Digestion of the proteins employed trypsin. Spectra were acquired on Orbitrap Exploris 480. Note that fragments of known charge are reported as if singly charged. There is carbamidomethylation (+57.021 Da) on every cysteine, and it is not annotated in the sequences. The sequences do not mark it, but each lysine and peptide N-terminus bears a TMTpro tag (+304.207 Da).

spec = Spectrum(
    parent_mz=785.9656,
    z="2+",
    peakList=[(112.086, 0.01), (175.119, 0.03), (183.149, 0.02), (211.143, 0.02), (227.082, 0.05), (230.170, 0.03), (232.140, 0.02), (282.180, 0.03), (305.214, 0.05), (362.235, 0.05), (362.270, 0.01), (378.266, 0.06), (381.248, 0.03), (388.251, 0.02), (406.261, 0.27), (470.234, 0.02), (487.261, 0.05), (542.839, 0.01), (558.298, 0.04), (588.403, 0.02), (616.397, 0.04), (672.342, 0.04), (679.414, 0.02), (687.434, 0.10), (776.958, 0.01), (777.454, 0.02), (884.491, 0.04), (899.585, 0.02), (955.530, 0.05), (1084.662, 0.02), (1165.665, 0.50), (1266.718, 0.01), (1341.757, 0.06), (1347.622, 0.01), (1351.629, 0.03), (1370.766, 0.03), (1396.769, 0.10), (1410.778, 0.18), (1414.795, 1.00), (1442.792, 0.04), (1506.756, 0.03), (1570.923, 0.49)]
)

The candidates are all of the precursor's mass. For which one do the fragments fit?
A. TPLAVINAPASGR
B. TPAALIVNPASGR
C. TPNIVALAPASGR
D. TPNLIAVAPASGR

Answer: A

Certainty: 0.99
Peak annotations:
  1165.665 y12
  1570.923 precursor
  406.261 b1
  687.434 b4
  378.266 a1
  487.261 y5
  305.214 whole tag
  955.530 y10
  616.397 b3
  672.342 y7
  884.491 y9
  558.298 y6
  282.180 int. PLA
  381.248 int. PLAV
  175.119 y1
  470.234 y5-NH3
  1084.662 b8
  777.454 precursor-NH3(2+)
  588.403 a3
  232.140 y2
  899.585 b6
  776.958 precursor-H2O(2+)
  112.086 immonium R-NH3